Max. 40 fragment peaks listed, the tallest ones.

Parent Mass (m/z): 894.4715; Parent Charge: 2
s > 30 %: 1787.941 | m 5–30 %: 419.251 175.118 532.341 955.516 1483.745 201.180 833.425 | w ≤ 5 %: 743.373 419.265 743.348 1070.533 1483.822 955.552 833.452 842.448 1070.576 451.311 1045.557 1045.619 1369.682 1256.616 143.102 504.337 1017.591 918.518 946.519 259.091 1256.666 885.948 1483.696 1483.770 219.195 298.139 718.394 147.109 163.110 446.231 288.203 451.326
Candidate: (itraq8)-NLWDIVPAEVGDR
P(correct): 99%
Formula: C73[13C]7H126N21[15N]O24; Calculated monoisotopic mass: 1786.9521 Da; Cleavages seen: 8 of 12; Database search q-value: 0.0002; Measured neutral mass: 1786.928 Da; Order not fixed by the main ion series: P7-E9, V10-D12
Peak assignments: {"y1": 175.12, "internal-PAE": 298.14, "b1": 419.25, "y4": 446.23, "a2": 504.34, "b2": 532.34, "y7": 743.37, "b4": 833.45, "y8": 842.45, "b5": 946.52, "y9": 955.52, "a6": 1017.59, "b6": 1045.62, "y10": 1070.53, "y11": 1256.62, "prec": 1787.94}

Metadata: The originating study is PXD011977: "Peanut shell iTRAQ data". In terms of species, the sample is from Arachis hypogaea. Experimental condition: run type: fraction series; material: shell; extract: high-pH reversed-phase peptide fraction; itraq channels: mixed treatment conditions. Digestion protease: trypsin. What were the spectra measured on? TripleTOF 5600.